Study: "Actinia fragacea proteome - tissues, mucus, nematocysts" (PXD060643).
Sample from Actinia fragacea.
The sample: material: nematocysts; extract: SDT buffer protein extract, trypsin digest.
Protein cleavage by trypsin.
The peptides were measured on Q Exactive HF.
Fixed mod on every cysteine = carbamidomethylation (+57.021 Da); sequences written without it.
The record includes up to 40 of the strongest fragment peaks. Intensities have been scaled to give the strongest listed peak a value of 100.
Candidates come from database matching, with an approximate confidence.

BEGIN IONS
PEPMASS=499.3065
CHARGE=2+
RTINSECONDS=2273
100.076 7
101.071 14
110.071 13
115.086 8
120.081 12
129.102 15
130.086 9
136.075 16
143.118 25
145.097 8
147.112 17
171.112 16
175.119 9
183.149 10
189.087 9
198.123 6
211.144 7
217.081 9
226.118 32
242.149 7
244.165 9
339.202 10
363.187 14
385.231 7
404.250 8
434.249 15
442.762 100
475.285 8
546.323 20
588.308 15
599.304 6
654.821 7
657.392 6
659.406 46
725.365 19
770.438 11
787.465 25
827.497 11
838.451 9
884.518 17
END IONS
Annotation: 147.112 [y1]; 404.250 [y4]; 475.285 [y5]; 546.323 [y6]; 659.406 [y7]; 787.465 [y8]; 884.518 [y9]; 442.762 [y9^2]; 211.144 [b2]; 339.202 [b3]; 129.102 [y1-18]; 130.086 [y1-17]; 770.438 [y8-17]; 385.231 [y8-18^2]; 434.249 [y9-17^2]; 183.149 [a2]; 143.118 [GI-28 internal]; 171.112 [GI internal]; 198.123 [PQ-28 internal]; 226.118 [PQ internal]; 242.149 [QL internal]; 101.071 [Imm-Q]
Match: IPQLAASGIK
Estimated confidence: secure, 99%
Modifications: none
Formula: C45H80N12O13
Calculated mass: 996.5968 Da
Explained intensity: 69%
Bonds covered: 7 of 9
Source protein: AP-3 complex subunit mu-1-like (LOC116297723, A0A6P8HZR8)
Observed mass: 996.598 Da